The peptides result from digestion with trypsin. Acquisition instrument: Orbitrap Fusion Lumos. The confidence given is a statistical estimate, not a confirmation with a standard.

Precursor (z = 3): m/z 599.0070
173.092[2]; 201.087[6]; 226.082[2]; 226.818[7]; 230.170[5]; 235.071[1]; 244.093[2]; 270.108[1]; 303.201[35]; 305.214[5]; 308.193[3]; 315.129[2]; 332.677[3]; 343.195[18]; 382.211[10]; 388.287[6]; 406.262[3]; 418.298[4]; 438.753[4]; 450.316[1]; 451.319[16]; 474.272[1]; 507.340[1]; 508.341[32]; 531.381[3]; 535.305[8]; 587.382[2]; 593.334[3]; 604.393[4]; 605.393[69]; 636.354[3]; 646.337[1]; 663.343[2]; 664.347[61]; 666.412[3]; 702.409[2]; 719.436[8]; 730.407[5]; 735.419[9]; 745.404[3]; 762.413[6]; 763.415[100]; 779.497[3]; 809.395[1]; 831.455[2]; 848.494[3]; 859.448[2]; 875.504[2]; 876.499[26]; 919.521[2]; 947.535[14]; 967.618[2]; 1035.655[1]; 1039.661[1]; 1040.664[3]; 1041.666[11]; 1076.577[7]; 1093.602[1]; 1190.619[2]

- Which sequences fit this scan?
  1. (+304.21)-TEEVIAENPGK(+304.21): 99%

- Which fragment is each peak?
  - b4, 763.42
- y3, 605.39
- b3, 664.35
- y3²⁺, 303.20
- y2, 508.34
- b5, 876.50
- y1, 451.32
- b6, 947.54
- a4, 735.42
- y4, 719.44
- b2, 535.31
- b7, 1076.58
- int AE, 201.09
- tag ion, 305.21
- b1, 406.26
- a3, 636.35
- precursor-NH3³⁺, 593.33
- b4-H2O, 745.40
- int EN, 244.09
- int AEN, 315.13
- b8, 1190.62
- y6, 919.52
- y5-NH3, 831.46
- int EN-H2O, 226.08
- y3-H2O, 587.38
- y4-NH3, 702.41
- int AE-CO, 173.09
- b3-H2O, 646.34

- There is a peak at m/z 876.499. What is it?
  m/z 876.499, ion b5, the first 5 residues (TEEVI), charge 1+.

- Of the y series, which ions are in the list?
  y1, y2, y3, y4 and y6.

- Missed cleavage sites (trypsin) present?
  None.